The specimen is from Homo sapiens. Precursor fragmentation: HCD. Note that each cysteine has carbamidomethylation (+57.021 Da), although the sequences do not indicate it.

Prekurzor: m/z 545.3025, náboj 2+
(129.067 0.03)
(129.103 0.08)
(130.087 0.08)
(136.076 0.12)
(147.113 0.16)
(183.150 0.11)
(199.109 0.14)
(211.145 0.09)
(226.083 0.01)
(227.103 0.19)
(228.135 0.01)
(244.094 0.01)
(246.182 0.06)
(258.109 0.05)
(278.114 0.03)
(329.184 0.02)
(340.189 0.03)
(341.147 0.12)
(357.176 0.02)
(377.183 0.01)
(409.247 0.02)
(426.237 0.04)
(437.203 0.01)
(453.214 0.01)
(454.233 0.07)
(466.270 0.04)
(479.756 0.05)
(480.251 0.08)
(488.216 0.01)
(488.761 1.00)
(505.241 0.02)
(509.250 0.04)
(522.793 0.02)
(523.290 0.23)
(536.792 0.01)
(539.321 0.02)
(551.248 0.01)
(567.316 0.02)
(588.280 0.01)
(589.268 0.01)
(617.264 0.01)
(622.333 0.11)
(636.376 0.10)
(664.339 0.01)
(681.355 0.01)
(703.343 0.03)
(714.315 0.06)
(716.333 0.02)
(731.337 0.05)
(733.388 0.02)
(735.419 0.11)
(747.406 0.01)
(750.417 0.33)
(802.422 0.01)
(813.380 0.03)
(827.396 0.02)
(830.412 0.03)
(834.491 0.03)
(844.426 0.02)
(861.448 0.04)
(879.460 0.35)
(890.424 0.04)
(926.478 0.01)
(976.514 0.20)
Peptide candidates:
1. LPENLGGYVK | 0.99
Modifications: none
Chemical formula: C50H80N12O15
Theoretical neutral mass: 1088.5866 Da
Matched intensity: 84%
Cleavages seen: 9 of 9
Protein: Tyrosine-protein phosphatase non-receptor type 9 (PTPN9, P43378)
Position in protein: 231-240
What each peak is:
y9²⁺	488.761
y8	879.460
y7	750.417
y5	523.290
y9	976.514
internal PE	227.103
y1	147.113
internal PE-CO	199.109
imm Y	136.076
internal PEN	341.147
a2	183.150
y6	636.376
b2	211.145
y9-NH3²⁺	480.251
y1-H2O	129.103
y1-NH3	130.087
b4	454.233
y2	246.182
y9-H2O²⁺	479.756
y8-H2O	861.448
y4	466.270
a4	426.237
internal GGY	278.114
b3	340.189
internal ENL	357.176
y7-NH3	733.388
b8-NH3	827.396
b8	844.426
a5	539.321
y3	409.247
b5	567.316
internal GGYV	377.183
parent-NH3²⁺	536.792
b7	681.355
b4-NH3	437.203
internal EN-H2O	226.083
internal EN	244.094
internal NL	228.135
b7-NH3	664.339